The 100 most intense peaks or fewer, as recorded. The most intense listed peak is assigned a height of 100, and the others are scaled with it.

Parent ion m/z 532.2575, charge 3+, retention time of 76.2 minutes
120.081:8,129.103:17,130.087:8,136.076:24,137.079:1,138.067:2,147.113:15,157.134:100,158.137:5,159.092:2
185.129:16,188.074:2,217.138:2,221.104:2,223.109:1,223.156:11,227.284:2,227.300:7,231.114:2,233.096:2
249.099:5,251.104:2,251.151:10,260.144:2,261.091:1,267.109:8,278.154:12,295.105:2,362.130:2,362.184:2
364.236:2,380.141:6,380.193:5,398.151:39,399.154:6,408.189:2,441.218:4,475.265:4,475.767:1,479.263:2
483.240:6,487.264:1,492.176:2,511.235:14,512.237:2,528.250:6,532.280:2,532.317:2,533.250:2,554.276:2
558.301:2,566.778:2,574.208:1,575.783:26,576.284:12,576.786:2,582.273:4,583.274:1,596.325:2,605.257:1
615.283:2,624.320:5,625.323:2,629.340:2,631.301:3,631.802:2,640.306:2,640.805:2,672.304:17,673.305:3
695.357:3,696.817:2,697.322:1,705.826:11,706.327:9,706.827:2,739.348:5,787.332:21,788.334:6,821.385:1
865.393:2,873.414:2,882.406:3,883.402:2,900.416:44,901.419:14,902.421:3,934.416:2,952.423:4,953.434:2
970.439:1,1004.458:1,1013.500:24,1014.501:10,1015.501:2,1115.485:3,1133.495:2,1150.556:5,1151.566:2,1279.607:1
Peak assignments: 147.113 [y1 +K]; 278.154 [y2 +M]; 441.218 [y3 +Y]; 528.250 [y4 +S]; 615.283 [y5 +S]; 672.304 [y6 +G]; 787.332 [y7 +D]; 900.416 [y8 +L]; 1013.500 [y9 +I]; 1150.556 [y10 +H]; 575.783 [y10^2+]; 1279.607 [y11 +E]; 640.306 [y11^2+]; 705.826 [y12^2+ +M]; 185.129 [b2 +AI]; 582.273 [b5 +MEH]; 695.357 [b6 +I]; 129.103 [y1-H2O]; 130.087 [y1-NH3]; 260.144 [y2-H2O]; 882.406 [y8-H2O]; 566.778 [y10-H2O^2+]; 631.301 [y11-H2O^2+]; 696.817 [y12-H2O^2+]; 157.134 [a2]; 554.276 [a5]; 223.109 [int SY-CO]; 223.156 [int HI-CO]; 233.096 [int ME-CO]; 249.099 [int EH-H2O]; 251.104 [int SY]; 251.151 [int HI]; 261.091 [int ME]; 267.109 [int EH]; 362.184 [int EHI-H2O]; 364.236 [int HIL]; 380.141 [int MEH-H2O]; 380.193 [int EHI]; 398.151 [int MEH]; 479.263 [int HILD]; 511.235 [int IMEH]; 136.076 [imm Y]; 137.079 [imm Y isotope]; 158.137 [a2 isotope]; 399.154 [int MEH isotope]; 512.237 [int IMEH isotope]; 576.284 [y10^2+ isotope]; 576.786 [y10^2+ 2nd isotope]; 583.274 [b5 isotope]; 631.802 [y11-H2O^2+ isotope]; 640.805 [y11^2+ isotope]; 673.305 [y6 isotope]; 697.322 [y12-H2O^2+ isotope]; 706.327 [y12^2+ isotope]; 706.827 [y12^2+ 2nd isotope]; 788.334 [y7 isotope]; 883.402 [y8-H2O isotope]; 901.419 [y8 isotope]; 902.421 [y8 2nd isotope]; 1014.501 [y9 isotope]; 1015.501 [y9 2nd isotope]; 1151.566 [y10 isotope]
Best candidate: AIMEHILDGSSYMK
Confidence in the match: 0.99
Other contenders: -
Modified residues: none; Monoisotopic mass: 1593.7531 Da; Error: -1.5 ppm; Explained intensity: 86%; Cleavages seen: 12 of 13

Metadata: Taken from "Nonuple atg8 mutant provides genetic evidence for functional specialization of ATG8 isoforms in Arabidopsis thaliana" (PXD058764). In terms of species, the sample is from Arabidopsis thaliana. Recorded for this sample: strain: Col-0; material: seedlings, 7-day-old; extract: streptavidin pull-down of biotinylated proteins, on-bead trypsin digest. Cleavage enzyme: trypsin. Precursors were fragmented using HCD; instrument: Orbitrap Exploris 480.